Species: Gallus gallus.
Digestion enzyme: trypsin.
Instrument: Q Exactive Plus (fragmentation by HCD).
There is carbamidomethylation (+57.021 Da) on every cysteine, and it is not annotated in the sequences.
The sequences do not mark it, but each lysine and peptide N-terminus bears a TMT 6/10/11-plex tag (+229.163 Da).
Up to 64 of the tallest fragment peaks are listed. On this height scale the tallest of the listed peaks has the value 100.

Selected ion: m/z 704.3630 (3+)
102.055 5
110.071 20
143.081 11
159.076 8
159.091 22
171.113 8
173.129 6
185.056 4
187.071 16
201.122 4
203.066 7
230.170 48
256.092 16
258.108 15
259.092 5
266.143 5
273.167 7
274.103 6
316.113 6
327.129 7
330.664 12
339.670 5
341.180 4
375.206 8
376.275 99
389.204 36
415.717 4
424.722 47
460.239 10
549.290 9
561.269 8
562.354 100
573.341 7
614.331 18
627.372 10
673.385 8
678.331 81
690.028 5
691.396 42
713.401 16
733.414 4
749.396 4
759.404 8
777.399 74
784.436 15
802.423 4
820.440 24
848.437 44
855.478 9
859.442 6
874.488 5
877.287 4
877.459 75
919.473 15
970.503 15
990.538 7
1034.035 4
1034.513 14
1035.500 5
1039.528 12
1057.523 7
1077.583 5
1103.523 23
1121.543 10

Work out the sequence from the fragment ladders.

Since the precursor at m/z 704.3630 has charge 3+, its neutral mass is 2110.067 Da.

Series: y; read from: C-terminus; start: water plus a proton (19.018):
y1 376.275: +357.257 = K(+229.16)
y2 562.354: +186.079 = W
y3 691.396: +129.042 = E
y4 820.440: +129.044 = E
y5 877.459: +57.019 = G
y6 990.538: +113.079 = L/I
y7 1077.583: +87.045 = S
Gap between the last y ion and the whole peptide (MH+): 1033.49 = unidentified residues

Series: b; read from: N-terminus; start: a proton (1.007):
b? 549.290: +548.283 = unidentified residues
b? 678.331: +129.041 = E
b? 777.399: +99.068 = V
b? 848.437: +71.038 = A
b? 919.473: +71.036 = A

b 919.473 plus y 1077.583 differs from the neutral mass plus two protons by 115.03 = D

Sequence with mass gaps: (548.283 Da)EVAADSLGEEWK. L = Leu or Ile.

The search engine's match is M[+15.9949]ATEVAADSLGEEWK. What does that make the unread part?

548.283 = [+229.1629]-M[+15.9949]AT (calculated 548.283)
The peptide's calculated mass is 2110.066 Da.

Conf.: 99%
Ion assignments: y1 (376.275); y2 (562.354); y3 (691.396); y4 (820.440); y5 (877.459); y6 (990.538); y7 (1077.583); b3 (549.290); b4 (678.331); b5 (777.399); b6 (848.437); b7 (919.473); y2-NH3^2+ (273.167); y3-H2O (673.385); y4-H2O (802.423); y5-H2O (859.442); b4-CH4SO (614.331); b5-CH4SO (713.401); b6-CH4SO (784.436); b7-CH4SO (855.478); b8-CH4SO (970.503); b9-H2O (1103.523); internal-AA (143.081); internal-AD-CO (159.076); internal-VA (171.113); internal-SL-CO (173.129); internal-DS-H2O (185.056); internal-AD (187.071); internal-SL (201.122); internal-DS (203.066); internal-ADS-H2O (256.092); internal-AAD (258.108); internal-EE (259.092); internal-ADS (274.103); internal-GEE (316.113); E immonium (102.055); W immonium (159.091); whole tag (230.170)